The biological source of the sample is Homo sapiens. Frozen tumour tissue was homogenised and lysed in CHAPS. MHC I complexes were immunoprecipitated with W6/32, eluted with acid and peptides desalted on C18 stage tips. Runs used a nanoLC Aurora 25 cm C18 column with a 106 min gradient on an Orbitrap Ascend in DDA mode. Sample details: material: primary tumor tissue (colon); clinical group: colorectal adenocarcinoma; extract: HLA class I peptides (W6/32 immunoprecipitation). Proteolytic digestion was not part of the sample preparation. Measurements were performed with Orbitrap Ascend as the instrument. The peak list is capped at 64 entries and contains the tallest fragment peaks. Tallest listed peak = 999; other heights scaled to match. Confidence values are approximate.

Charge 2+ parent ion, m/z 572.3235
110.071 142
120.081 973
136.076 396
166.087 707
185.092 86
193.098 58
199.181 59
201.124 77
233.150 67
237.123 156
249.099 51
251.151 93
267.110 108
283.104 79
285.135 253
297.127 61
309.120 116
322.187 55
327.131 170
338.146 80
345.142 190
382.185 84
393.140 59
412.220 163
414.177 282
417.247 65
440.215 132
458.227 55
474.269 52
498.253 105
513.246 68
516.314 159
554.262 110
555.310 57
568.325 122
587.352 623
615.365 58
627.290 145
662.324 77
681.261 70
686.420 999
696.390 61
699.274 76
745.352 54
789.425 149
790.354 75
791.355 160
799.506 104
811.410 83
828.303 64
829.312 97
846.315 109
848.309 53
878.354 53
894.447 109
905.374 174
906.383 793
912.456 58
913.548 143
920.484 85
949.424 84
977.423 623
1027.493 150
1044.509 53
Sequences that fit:
1. ETNIVAVERL: about even
2. ETNIVAVERI: about even
Mass alone cannot separate the I and L versions.
Peak assignments (top candidate): 327.13 b3-H2O | 345.14 b3 | 417.25 y3 | 440.22 b4-H2O | 458.23 b4 | 516.31 y4 | 587.35 y5 | 686.42 y6 | 799.51 y7 | 913.55 y8
Likely co-fragmented peptide: FHEVGGYDAF, charge 2, m/z 571.25; its peaks: 166.09 y1 | 237.12 y2 | 285.14 b2 | 414.18 b3 | 513.25 b4 | 627.29 b6 | 790.35 b7